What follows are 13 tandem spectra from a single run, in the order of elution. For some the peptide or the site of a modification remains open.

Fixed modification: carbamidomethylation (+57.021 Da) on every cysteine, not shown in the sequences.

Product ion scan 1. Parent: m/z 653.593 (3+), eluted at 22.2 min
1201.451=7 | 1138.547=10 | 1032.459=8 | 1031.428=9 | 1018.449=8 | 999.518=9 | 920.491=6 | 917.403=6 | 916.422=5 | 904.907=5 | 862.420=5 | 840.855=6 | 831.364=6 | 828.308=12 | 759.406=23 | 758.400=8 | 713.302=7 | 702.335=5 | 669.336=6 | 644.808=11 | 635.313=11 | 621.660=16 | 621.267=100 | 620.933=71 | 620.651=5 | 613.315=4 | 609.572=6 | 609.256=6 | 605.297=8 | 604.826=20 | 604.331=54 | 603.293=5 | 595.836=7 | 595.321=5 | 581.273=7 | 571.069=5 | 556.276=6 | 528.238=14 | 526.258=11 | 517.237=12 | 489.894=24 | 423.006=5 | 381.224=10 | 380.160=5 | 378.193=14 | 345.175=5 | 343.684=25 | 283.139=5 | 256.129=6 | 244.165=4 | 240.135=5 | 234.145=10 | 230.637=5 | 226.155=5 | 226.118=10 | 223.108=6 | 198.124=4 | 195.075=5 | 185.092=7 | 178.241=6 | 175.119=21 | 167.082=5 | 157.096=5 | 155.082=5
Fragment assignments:
* 175.119 = y1+ +R
* 230.637 = y3++ +RE
* 343.684 = y5++ +PE
* 713.302 = b5+
* 828.308 = b6+ +D
* 669.336 = y5-NH3+
* 378.193 = y6-H3PO4++
* 517.237 = y8-H3PO4++
* 620.933 = parent-H3PO4+++
* 621.267 = parent-H3PO4+++ iso1
Candidates:
  YDDYRDYDS[+79.9663]PERER (0.90)

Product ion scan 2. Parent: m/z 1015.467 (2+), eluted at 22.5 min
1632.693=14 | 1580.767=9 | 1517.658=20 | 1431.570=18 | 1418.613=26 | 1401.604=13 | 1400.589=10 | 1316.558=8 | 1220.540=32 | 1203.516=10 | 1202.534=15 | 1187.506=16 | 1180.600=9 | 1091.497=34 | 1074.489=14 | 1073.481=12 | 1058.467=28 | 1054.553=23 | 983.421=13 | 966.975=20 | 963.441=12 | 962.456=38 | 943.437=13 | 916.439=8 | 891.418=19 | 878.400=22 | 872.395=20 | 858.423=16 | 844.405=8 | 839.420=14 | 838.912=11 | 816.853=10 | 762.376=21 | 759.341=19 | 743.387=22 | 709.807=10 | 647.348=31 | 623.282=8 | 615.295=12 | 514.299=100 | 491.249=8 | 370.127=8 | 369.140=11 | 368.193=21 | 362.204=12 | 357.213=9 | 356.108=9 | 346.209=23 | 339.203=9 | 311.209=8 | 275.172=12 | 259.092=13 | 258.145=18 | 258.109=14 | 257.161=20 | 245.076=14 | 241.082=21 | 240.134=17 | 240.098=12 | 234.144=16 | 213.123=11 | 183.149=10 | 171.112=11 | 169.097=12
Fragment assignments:
* 275.172 = y2+ +QK
* 346.209 = y3+ +A
* 514.299 = y5+ +PA
* 858.423 = y8+ +DTQ
* 1054.553 = y10+ +PV
* 257.161 = y2-H2O+
* 258.145 = y2-NH3+
* 1180.600 = y12-H3PO4+
* 838.912 = y17-H3PO4++
* 878.400 = b10-H3PO4+
* 171.112 = a2+
* 240.134 = int PAA
* 368.193 = int QPAA
* 839.420 = y17-H3PO4++ iso1
Candidates:
  TPGPPSSQGS[+79.9663]PVDTQPAAQK (0.85)

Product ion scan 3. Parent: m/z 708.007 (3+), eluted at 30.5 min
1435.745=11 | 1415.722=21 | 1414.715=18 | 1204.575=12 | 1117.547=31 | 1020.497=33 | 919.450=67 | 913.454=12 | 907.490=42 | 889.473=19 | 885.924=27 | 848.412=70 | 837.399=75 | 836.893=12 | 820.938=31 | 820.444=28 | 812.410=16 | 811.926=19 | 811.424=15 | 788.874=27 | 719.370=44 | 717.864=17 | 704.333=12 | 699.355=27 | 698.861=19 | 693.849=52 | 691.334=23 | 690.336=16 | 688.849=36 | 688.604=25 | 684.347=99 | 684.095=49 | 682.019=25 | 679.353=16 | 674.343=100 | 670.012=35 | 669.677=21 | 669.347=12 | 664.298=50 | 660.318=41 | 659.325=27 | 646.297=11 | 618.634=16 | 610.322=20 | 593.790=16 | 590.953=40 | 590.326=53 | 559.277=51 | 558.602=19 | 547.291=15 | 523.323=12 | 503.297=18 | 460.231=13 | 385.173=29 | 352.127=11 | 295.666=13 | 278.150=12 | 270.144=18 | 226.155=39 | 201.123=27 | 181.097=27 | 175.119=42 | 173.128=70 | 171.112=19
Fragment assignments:
* 175.119 = y1+ +R
* 503.297 = y4+ +AKE
* 590.326 = y5+ +S
* 295.666 = y5++
* 719.370 = y6+ +E
* 848.412 = y7+ +E
* 919.450 = y8+ +A
* 460.231 = y8++
* 1020.497 = y9+ +T
* 1117.547 = y10+ +P
* 559.277 = y10++
* 1204.575 = y11+ +S
* 1414.715 = y13+ +PL
* 820.444 = y15++ +PK
* 201.123 = b2+ +SL
* 593.790 = y11-H2O++
* 698.861 = y13-H2O++
* 699.355 = y13-NH3++
* 811.424 = y15-H2O++
* 811.926 = y15-NH3++
* 270.144 = b3-H3PO4+
* 385.173 = b4-H3PO4+
* 610.322 = b6-H3PO4+
* 907.490 = b9-H3PO4+
* 717.864 = b14-H3PO4++
* 173.128 = a2+
* 226.155 = int PK
* 523.323 = int PKPLS
* 820.938 = y15++ iso1
* 1415.722 = y13+ iso1
Candidates:
  SLS[+79.9663]DPKPLSPTAEESAKER (0.70)
  SLSDPKPLS[+79.9663]PTAEESAKER (0.15)
  S[+79.9663]LSDPKPLSPTAEESAKER (0.15)

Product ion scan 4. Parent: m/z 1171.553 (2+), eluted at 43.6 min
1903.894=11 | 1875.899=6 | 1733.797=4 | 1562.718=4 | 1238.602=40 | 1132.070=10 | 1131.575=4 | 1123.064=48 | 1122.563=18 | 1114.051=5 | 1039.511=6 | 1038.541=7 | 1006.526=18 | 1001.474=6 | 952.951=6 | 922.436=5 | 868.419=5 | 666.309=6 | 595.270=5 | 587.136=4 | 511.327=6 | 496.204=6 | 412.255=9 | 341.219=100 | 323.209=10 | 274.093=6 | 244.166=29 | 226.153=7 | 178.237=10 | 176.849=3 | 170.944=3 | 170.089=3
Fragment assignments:
* 244.166 = y2+ +PK
* 341.219 = y3+ +P
* 412.255 = y4+ +A
* 511.327 = y5+ +V
* 1006.526 = y10+
* 1038.541 = b9+
* 323.209 = y3-H2O+
* 1238.602 = b11-H3PO4+
* 1733.797 = b16-H3PO4+
* 1903.894 = b18-H3PO4+
* 1122.563 = parent-H3PO4++
* 496.204 = int PPEGD
* 595.270 = int PPEGDV
Candidates:
  KIMAPPERDMS[+79.9663]PPEGDVAPPK (0.90)

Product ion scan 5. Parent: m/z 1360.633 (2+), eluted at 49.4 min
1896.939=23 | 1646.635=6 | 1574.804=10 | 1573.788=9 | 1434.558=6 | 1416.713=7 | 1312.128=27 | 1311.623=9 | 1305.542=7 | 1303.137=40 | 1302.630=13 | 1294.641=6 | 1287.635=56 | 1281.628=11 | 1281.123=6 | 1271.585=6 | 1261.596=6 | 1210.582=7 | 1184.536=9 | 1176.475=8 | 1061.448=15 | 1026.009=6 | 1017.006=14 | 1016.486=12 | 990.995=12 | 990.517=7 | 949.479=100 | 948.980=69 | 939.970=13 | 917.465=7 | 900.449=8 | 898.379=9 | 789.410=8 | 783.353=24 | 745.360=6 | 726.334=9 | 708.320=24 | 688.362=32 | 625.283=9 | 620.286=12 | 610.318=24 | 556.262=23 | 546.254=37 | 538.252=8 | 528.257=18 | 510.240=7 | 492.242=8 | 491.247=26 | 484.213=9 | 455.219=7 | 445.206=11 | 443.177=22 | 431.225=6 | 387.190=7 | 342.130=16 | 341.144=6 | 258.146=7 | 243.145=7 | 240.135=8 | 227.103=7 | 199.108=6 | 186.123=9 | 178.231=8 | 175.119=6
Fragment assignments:
* 175.119 = y1+ +R
* 492.242 = y4+ +TSE
* 688.362 = y6+ +PV
* 789.410 = y7+ +T
* 917.465 = y8+ +Q
* 1287.635 = y11+ +PCL
* 1573.788 = y14+ +GTK
* 900.449 = y16++ +PE
* 1896.939 = y17+ +P
* 948.980 = y17++
* 199.108 = b2+ +TP
* 443.177 = b4+ +ED
* 556.262 = b5+ +I
* 939.970 = y17-H2O++
* 538.252 = b5-H2O+
* 625.283 = b6-H2O+
* 726.334 = b7-H3PO4+
* 1016.486 = b19-H3PO4++
* 342.130 = int PED
* 610.318 = int PPEGTK
* 949.479 = y17++ iso1
* 1574.804 = y14+ iso1
Candidates:
  TPEDIST[+79.9663]PPEGTKPCLQTPVTSER (0.75)
  TPEDIS[+79.9663]TPPEGTKPCLQTPVTSER (0.25)

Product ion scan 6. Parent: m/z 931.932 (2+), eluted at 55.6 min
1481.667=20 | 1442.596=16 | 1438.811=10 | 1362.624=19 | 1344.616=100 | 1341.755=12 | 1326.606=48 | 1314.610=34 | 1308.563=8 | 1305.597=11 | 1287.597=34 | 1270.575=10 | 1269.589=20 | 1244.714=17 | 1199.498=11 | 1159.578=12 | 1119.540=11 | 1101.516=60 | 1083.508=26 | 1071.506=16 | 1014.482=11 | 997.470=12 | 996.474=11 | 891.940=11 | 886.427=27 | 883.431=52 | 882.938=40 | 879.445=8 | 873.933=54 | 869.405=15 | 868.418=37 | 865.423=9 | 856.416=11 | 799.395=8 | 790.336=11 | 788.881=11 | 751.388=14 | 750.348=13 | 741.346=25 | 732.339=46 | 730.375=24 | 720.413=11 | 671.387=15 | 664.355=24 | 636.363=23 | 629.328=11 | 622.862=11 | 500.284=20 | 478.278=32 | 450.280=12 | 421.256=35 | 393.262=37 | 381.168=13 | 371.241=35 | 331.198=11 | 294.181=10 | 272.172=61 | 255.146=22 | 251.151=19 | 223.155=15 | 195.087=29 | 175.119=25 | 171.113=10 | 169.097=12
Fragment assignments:
* 175.119 = y1+ +R
* 272.172 = y2+ +P
* 371.241 = y3+ +V
* 500.284 = y4+ +E
* 629.328 = y5+ +E
* 730.375 = y6+ +T
* 1199.498 = y10+
* 1442.596 = y12+ +GW
* 790.336 = y13++ +H
* 171.113 = b2+ +GL
* 421.256 = b4+ +LH
* 478.278 = b5+ +G
* 664.355 = b6+ +W
* 751.388 = b7+ +S
* 879.445 = b8+ +Q
* 255.146 = y2-NH3+
* 799.395 = y7-H3PO4+
* 886.427 = y8-H3PO4+
* 1014.482 = y9-H3PO4+
* 1101.516 = y10-H3PO4+
* 1287.597 = y11-H3PO4+
* 1344.616 = y12-H3PO4+
* 1481.667 = y13-H3PO4+
* 741.346 = y13-H3PO4++
* 393.262 = a4+
* 450.280 = a5+
* 636.363 = a6+
* 882.938 = parent-H3PO4++
* 195.087 = int HG
* 223.155 = int LH-CO
* 251.151 = int LH
* 381.168 = int HGW
Candidates:
  GLLHGWSQSS[+79.9663]TEEVPR (0.75)
  GLLHGWSQS[+79.9663]STEEVPR (0.20)

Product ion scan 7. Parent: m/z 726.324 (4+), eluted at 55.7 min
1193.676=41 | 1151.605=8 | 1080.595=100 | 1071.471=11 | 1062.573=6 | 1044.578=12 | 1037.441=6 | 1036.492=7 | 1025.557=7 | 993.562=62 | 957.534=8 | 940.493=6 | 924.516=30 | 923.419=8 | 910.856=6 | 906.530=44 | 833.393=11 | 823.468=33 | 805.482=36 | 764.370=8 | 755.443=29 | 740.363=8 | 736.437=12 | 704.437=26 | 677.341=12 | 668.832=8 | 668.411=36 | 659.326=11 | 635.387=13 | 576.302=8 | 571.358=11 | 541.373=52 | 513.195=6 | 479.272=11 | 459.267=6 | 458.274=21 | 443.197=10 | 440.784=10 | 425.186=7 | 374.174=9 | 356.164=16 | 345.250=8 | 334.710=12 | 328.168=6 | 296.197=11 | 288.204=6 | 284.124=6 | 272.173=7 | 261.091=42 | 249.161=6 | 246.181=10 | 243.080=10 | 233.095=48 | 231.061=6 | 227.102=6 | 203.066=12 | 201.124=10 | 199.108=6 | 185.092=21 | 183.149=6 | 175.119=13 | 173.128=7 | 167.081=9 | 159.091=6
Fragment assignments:
* 175.119 = y1+ +R
* 272.173 = y2+ +P
* 458.274 = y4+ +SV
* 571.358 = y5+ +L
* 668.411 = y6+ +P
* 334.710 = y6++
* 755.443 = y7+ +S
* 231.061 = b2+ +DD
* 910.856 = b16-H3PO4++
* 203.066 = a2+
Candidates:
  DDDSDVHS[+79.9663]PRYSFSDDTKSPLSVPR (0.45)
  DDDS[+79.9663]DVHSPRYSFSDDTKSPLSVPR (0.15)
  DDDSDVHSPRYSFS[+79.9663]DDTKSPLSVPR (0.10)
  DDDSDVHSPRYS[+79.9663]FSDDTKSPLSVPR (0.10)

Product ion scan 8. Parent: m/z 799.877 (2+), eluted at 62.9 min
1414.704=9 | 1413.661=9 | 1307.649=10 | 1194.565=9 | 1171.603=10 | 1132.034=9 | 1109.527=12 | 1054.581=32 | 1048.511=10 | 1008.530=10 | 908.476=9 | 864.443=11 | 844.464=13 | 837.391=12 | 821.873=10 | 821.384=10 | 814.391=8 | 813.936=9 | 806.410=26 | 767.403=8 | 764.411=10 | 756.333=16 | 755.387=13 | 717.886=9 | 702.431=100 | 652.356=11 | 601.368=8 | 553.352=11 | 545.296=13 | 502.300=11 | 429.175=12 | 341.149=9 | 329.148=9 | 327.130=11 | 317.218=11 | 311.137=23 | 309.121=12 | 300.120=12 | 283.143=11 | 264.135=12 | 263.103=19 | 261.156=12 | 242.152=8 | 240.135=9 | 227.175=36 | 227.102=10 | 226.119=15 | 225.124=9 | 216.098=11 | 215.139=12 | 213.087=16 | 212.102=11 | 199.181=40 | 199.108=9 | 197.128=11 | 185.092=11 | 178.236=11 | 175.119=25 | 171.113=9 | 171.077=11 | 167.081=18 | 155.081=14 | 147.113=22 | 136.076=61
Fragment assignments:
* 147.113 = y1+ +K
* 261.156 = y2+ +N
* 502.300 = y4+ +QL
* 601.368 = y5+ +V
* 1054.581 = y9+
* 263.103 = b2+ +FD
Candidates:
  FDTT[+79.9663]PNELVQLNK (0.75)
  FDT[+79.9663]TPNELVQLNK (0.15)

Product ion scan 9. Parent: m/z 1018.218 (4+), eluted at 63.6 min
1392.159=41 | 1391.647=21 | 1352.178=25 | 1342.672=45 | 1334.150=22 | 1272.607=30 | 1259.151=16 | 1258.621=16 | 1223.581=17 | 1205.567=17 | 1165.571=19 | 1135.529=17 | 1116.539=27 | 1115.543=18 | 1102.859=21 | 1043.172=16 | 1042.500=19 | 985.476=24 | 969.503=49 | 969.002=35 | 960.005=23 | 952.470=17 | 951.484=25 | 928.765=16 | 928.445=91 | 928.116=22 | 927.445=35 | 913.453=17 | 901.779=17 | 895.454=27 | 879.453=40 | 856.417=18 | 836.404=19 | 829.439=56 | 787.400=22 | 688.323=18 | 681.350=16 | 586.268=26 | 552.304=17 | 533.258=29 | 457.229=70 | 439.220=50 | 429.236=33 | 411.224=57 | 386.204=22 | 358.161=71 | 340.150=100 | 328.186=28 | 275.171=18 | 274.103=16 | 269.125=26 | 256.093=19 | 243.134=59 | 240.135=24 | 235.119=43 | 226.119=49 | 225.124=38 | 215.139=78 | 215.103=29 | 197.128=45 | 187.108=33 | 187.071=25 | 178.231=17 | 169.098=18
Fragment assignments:
* 275.171 = y2+ +QK
* 533.258 = y4+ +EE
* 829.439 = y7+ +PAK
* 243.134 = b2+ +EI
* 358.161 = b3+ +D
* 457.229 = b4+ +V
* 386.204 = y3-H2O+
* 969.503 = y9-H3PO4+
* 836.404 = y15-H2O++
* 928.445 = y17-H3PO4++
* 1391.647 = y27-H3PO4++
* 225.124 = b2-H2O+
* 340.150 = b3-H2O+
* 439.220 = b4-H2O+
* 552.304 = b5-H2O+
* 681.350 = b6-H2O+
* 215.139 = a2+
* 429.236 = a4+
* 240.135 = int APA
* 256.093 = int GES-H2O
* 274.103 = int GES
* 328.186 = int IDV
* 1392.159 = y27-H3PO4++ iso1
Candidates:
  EIDVLEFGESAPAASKENSAAPS[+79.9663]PGRPQSAS[+79.9663]PAKEEQK (0.35)
  EIDVLEFGESAPAASKENSAAPSPGRPQS[+79.9663]AS[+79.9663]PAKEEQK (0.20)

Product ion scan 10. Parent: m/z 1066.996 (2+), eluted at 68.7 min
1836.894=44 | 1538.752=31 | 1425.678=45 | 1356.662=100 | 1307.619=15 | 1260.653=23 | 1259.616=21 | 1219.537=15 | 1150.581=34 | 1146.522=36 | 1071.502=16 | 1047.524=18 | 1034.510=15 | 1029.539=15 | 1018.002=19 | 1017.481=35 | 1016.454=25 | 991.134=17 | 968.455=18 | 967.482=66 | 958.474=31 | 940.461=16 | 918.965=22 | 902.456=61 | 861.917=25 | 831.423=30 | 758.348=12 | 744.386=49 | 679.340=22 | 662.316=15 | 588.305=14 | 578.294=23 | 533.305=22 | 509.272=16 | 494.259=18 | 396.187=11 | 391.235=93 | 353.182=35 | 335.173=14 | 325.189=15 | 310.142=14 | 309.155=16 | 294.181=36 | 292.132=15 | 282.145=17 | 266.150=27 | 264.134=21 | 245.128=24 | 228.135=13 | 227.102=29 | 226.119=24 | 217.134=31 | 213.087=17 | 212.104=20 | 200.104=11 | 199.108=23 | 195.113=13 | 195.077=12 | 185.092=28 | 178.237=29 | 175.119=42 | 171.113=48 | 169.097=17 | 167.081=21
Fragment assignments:
* 175.119 = y1+ +R
* 744.386 = y6+
* 831.423 = y7+ +S
* 902.456 = y8+ +A
* 1017.481 = y9+ +D
* 1146.522 = y10+ +E
* 1259.616 = y11+ +I
* 1356.662 = y12+ +P
* 1016.454 = y18++
* 199.108 = b2+ +TP
* 1425.678 = y13-H3PO4+
* 1538.752 = y14-H3PO4+
* 1836.894 = y17-H3PO4+
* 918.965 = y17-H3PO4++
* 967.482 = y18-H3PO4++
* 679.340 = b7-H3PO4+
* 171.113 = a2+
* 1018.002 = parent-H3PO4++
* 167.081 = int PS-H2O
* 185.092 = int PS
* 195.113 = int PP
* 228.135 = int NL
* 264.134 = int PPS-H2O
* 282.145 = int PPS
* 396.187 = int PPSN
* 509.272 = int PPSNL
Candidates:
  TPPSNLS[+79.9663]PIEDASPTEELR (0.99)

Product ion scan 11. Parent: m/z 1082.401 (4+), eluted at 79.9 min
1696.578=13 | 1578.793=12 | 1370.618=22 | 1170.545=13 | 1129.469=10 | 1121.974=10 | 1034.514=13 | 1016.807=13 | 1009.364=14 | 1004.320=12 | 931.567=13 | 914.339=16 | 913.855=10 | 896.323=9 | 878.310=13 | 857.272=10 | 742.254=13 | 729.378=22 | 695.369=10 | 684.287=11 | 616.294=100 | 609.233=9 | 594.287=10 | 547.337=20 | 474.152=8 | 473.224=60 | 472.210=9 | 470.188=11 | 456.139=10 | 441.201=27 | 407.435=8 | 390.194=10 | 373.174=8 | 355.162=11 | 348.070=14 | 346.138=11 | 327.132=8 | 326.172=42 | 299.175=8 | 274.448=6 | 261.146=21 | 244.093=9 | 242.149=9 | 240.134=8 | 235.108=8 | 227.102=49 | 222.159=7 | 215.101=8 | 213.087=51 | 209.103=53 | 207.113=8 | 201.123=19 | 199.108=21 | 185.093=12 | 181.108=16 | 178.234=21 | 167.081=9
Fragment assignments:
* 261.146 = y2+ +LE
* 473.224 = y4+ +PD
* 235.108 = b2+ +FS
* 878.310 = b7+
* 1009.364 = b8+ +M
* 1696.578 = b15+
* 346.138 = b3-H2O+
* 896.323 = b16-H2O++
* 207.113 = a2+
Candidates:
  FSEMMDHMGGDEDVDLPEVDGADDDSQDS[+79.9663]DDEKM[+15.9949]PDLE (0.35)
  FSEMMDHMGGDEDVDLPEVDGADDDS[+79.9663]QDSDDEKM[+15.9949]PDLE (0.20)

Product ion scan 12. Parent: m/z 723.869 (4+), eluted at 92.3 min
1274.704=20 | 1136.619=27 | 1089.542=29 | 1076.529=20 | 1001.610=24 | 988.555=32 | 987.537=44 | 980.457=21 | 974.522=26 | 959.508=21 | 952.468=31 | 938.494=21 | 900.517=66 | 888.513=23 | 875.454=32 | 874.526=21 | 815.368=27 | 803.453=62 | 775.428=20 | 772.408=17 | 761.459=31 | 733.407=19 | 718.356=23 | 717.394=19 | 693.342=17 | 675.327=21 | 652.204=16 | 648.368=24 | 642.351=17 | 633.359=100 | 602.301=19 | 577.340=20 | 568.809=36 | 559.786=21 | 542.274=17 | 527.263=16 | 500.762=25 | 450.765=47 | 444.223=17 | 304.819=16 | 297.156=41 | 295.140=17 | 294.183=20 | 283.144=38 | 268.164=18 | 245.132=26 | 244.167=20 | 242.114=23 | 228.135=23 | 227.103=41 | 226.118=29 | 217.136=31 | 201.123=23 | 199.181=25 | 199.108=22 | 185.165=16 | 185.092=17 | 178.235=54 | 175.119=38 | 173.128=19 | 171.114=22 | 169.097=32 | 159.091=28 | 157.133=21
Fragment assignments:
* 633.359 = y5+
* 803.453 = y7+ +AV
* 900.517 = y8+ +P
* 450.765 = y8++
* 987.537 = y9+ +S
* 1274.704 = y12+ +TSV
* 775.428 = y14++ +QF
* 815.368 = b8+
* 169.097 = b2-H2O+
* 717.394 = b8-H3PO4+
* 268.164 = int PAV
* 294.183 = int PPV
* 297.156 = int PAQ
* 444.223 = int PAQF
Candidates:
  VSAS[+79.9663]PPPVTASTPAQFTSVSPAVPEFLK (0.50)
  VS[+79.9663]ASPPPVTASTPAQFTSVSPAVPEFLK (0.30)

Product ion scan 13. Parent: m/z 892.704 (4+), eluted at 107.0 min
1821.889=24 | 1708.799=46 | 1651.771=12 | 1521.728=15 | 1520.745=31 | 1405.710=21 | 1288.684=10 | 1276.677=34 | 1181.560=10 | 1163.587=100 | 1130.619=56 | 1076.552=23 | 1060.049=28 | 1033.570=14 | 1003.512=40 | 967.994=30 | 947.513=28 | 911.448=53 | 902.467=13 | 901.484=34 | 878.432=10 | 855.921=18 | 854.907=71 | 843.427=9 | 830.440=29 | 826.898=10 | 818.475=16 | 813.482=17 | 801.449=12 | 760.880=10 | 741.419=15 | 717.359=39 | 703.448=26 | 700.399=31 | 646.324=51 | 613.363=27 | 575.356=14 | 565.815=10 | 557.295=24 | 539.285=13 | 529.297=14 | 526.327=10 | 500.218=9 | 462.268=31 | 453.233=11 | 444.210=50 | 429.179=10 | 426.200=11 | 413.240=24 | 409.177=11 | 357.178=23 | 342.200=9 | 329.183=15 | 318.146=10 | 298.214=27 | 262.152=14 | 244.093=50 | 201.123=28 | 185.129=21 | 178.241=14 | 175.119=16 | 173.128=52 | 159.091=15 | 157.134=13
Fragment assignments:
* 175.119 = y1+ +R
* 613.363 = y5+
* 700.399 = y6+ +S
* 813.482 = y7+ +L
* 1033.570 = y9+ +GY
* 1130.619 = y10+ +P
* 565.815 = y10++
* 1288.684 = y12+ +GT
* 185.129 = b2+ +LA
* 801.449 = b8+
* 557.295 = y10-NH3++
* 157.134 = a2+
* 159.091 = W immonium
Candidates:
  LADFGLAIEVEGEQQAWFGFAGTPGYLSPEVLR (0.90)
Apparently also in the isolation window: SLQDIIAILGMDELSEEDKLTVSR [z=3] - b2+ 201.123, y2+ 262.152, b3+ 329.183, b4+ 444.210, y4+ 462.268, y6+ 703.448, b7+ 741.419, y7+ 818.475, y8+ 947.513, y9+ 1076.552, y10+ 1163.587, y11+ 1276.677, y12+ 1405.710, y13+ 1520.745, y15+ 1708.799, y16+ 1821.889

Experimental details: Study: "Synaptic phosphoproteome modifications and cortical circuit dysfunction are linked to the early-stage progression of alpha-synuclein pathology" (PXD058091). Organism: Mus musculus. Sample details: strain: C57; material: sensorimotor cortex homogenate; treatment: monomeric alpha-synuclein (control); time: 3 months post-injection; extract: phosphopeptide enrichment (PolyMAC). Protease: trypsin. Measured on Orbitrap Fusion Lumos (HCD).